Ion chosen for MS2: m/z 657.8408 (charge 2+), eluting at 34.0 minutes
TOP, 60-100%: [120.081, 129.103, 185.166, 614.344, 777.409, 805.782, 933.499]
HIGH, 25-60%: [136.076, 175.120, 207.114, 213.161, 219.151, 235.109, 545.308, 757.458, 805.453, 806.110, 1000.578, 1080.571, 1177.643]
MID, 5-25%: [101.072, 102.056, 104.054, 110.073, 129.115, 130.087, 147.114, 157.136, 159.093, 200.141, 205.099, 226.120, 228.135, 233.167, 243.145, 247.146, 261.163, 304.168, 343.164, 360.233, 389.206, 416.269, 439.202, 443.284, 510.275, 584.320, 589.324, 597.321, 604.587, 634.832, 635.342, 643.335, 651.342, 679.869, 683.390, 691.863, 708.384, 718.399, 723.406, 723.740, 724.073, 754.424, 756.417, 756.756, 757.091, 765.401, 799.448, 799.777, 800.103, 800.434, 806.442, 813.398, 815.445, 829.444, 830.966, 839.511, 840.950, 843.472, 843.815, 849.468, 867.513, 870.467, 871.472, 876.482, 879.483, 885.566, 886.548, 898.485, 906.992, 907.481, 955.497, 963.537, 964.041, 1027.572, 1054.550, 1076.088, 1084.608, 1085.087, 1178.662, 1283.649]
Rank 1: AYFGVYPGVWR [almost certain, 99%]
Formula: C66H87N15O14; Calculated mass: 1313.6557 Da; Mass error: +8.6 ppm; Explained intensity: 29%; Cleavages seen: 6 of 10; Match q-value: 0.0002; Protein: Acetoacetate-CoA ligase/acetate-CoA ligase (DEACI_0118, A0A8S0WDS1); Position in protein: 574-584; Protein's organism: Acididesulfobacillus acetoxydans
Fragment annotation:
120.08 → imm F
129.12 → imm R
136.08 → imm Y
159.09 → imm W
175.12 → y1
207.11 → a2
235.11 → b2
304.17 → int FGV
389.21 → y6++
439.20 → b4
597.32 → y5-NH3
614.34 → y5
777.41 → y6
876.48 → y7
933.50 → y8
1080.57 → y9
Further peaks fit a co-eluting peptide: IRGEQVALMNLDIPDGLMNKFKK [z=4] - y1 147.11, b5 584.32, b6 683.39, b7 754.42, b8 867.51, y10 1177.64

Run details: The sample was taken from Acididesulfobacillus acetoxydans. Peptides were generated by digestion with trypsin. MS/MS on Orbitrap Exploris 480, fragmentation by HCD.